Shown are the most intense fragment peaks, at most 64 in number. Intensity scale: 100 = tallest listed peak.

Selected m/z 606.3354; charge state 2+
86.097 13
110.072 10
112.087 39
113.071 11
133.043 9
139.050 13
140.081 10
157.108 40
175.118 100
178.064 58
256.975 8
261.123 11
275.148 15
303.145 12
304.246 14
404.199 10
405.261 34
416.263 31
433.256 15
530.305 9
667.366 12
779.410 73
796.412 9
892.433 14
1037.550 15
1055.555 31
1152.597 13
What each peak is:
ion	m/z
y1 +R	175.12
y3 +LQ	416.26
y6 +PHE	779.41
y8 +YI	1055.56
b3 +RYI	433.26
b4 +P	530.31
b5 +H	667.37
b6 +E	796.41
b8 +LQ	1037.55
y1-H2O	157.11
b2-NH3	303.15
a3	405.26
imm. L/I	86.10
imm. H	110.07
imm. R-NH3	112.09
Sequence: RYIPHELQR [high, 99%]
PTMs: none | Chemical formula: C54H86N18O14 | Monoisotopic mass: 1210.6571 Da | Precursor error: -0.7 ppm | Bonds covered: 6 of 8 | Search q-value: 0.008 | Observed mass: 1210.656 Da | Order not fixed by the main ion series: Y2-I3, L7-Q8

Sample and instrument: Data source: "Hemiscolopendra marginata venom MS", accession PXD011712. Derived from Hemiscolopendra marginata. The sample: material: whole venom; treatment: spiked with E. coli protein standards. Protease for the digest: trypsin. Spectra were acquired on Q Exactive.